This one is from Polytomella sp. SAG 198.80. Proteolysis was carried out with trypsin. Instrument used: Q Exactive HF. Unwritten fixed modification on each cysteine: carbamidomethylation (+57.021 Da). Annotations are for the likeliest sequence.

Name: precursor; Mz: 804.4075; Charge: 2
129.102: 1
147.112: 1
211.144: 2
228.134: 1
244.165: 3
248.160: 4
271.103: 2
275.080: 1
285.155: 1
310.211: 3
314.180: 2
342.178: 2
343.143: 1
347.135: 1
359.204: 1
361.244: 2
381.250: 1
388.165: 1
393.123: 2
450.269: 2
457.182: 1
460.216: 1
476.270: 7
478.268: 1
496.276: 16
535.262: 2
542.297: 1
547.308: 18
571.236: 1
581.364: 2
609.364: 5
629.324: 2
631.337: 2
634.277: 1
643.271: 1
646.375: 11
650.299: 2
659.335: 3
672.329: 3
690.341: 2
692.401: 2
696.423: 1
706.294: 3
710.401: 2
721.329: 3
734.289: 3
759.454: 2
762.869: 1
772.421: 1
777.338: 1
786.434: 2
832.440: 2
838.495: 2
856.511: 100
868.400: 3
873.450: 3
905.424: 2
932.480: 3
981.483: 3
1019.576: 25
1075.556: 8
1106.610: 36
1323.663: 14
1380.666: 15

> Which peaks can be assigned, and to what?
147.11 [y1+]; 248.16 [y2+]; 361.24 [y3+]; 476.27 [y4+]; 547.31 [y5+]; 646.38 [y6+]; 759.45 [y7+]; 856.51 [y8+]; 1019.58 [y9+]; 1106.61 [y10+]; 1323.66 [y12+]; 228.13 [b3+]; 285.16 [b4+]; 342.18 [b5+]; 129.10 [y1-H2O+]; 838.50 [y8-H2O+]; 734.29 [b8-H2O+]; 314.18 [a5+]; 211.14 [int PL]; 275.08 [int GGC]; 310.21 [int PLV]; 381.25 [int PLVA]; 388.17 [int LGGC]; 496.28 [int PLVAD]; 609.36 [int PLVADI]

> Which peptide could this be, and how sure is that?
GGLGGCSYPLVADITK
Assignment confidence: 99%

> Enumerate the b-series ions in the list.
b3, b4 and b5.

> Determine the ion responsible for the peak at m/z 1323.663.
That's y12+ at m/z 1323.663, in other words the last 12 residues (GCSYPLVADITK), charge 1+.

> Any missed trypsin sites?
Zero.

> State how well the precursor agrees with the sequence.
The calculated m/z equals 804.4085; accordingly, the error equals -1.3 ppm.